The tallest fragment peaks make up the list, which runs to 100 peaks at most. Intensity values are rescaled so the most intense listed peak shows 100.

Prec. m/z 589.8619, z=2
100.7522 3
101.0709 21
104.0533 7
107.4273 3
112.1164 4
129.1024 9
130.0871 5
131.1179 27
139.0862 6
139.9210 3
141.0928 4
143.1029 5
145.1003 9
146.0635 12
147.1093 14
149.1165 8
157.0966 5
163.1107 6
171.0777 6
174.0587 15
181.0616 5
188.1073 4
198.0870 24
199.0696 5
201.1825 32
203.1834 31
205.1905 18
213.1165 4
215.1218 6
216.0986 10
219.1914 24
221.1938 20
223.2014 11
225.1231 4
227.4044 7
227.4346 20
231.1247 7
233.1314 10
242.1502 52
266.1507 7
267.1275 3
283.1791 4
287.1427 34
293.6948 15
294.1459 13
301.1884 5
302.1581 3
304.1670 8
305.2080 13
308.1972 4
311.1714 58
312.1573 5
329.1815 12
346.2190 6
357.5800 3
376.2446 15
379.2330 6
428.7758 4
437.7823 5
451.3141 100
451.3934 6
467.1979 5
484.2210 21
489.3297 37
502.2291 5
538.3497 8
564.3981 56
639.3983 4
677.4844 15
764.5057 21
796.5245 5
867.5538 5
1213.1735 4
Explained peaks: {"451.3141": "y1", "564.3981": "y2", "677.4844": "y3", "764.5057": "y4", "174.0587": "b1", "287.1427": "b2", "502.2291": "b4", "437.7823": "y5-H2O^2+", "484.2210": "b4-H2O", "146.0635": "a1", "311.1714": "LQS-H2O internal", "329.1815": "LQS internal", "101.0709": "immonium Q", "104.0533": "immonium M", "305.2080": "tag ion"}
Peptide call: (ac)-MLQSLIK(itraq8)
Match probability: 90%
Monoisotopic mass: 1177.7047 Da
Precursor error: +3.8 ppm
Explained intensity: 40%
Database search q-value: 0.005

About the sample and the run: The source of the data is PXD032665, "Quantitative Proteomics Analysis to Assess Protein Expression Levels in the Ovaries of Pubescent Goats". In terms of species, the sample is from Capra hircus. Recorded for this sample: strain: Anhui white goat; material: ovary; itraq mix: prepubertal and pubertal ovaries. Proteolysis was carried out with trypsin. Spectra from Q Exactive HF.